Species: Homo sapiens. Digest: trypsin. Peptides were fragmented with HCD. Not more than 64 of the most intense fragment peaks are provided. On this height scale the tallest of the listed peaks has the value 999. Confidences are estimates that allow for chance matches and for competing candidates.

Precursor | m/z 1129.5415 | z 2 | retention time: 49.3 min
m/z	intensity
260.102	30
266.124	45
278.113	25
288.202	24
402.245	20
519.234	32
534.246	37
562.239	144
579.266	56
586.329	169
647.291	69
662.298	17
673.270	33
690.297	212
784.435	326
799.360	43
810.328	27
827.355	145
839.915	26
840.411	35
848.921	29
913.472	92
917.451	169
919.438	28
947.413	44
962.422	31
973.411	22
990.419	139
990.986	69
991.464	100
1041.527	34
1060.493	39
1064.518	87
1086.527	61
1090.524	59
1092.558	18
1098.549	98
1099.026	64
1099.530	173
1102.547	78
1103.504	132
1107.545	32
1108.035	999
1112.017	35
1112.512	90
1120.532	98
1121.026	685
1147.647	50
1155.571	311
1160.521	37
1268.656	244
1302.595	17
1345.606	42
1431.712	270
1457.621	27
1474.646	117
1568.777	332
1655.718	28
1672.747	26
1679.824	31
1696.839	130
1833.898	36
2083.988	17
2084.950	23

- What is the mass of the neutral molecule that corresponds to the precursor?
  Result 2257.068 Da; calc: (m/z − 1.00728) × 2.

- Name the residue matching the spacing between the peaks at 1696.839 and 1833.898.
  The gap amounts to 137.059; the matching residue is histidine (H) at residue mass 137.059.

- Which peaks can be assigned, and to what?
  260.102	b2-H2O
266.124	int HQ
278.113	b2
288.202	y2
402.245	y3
534.246	a4
562.239	b4
586.329	y5
662.298	a5
673.270	b5-NH3
690.297	b5
784.435	y7
799.360	a6
810.328	b6-NH3
827.355	b6
839.915	y15-H2O 2+
840.411	y15-NH3 2+
848.921	y15 2+
913.472	y8
917.451	y16 2+
962.422	a7
990.419	b7
990.986	y17 2+
1041.527	y9
1064.518	y18 2+
1098.549	y10
1103.504	b8
1120.532	p-H2O 2+
1121.026	p-NH3 2+
1155.571	y11
1160.521	b9
1268.656	y12
1345.606	b11
1431.712	y13
1457.621	b12-NH3
1474.646	b12
1568.777	y14
1655.718	b14-NH3
1672.747	b14
1696.839	y15
1833.898	y16

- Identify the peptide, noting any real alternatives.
  (carb)-SFFHQHYLGGQEPTPSNIR 0.99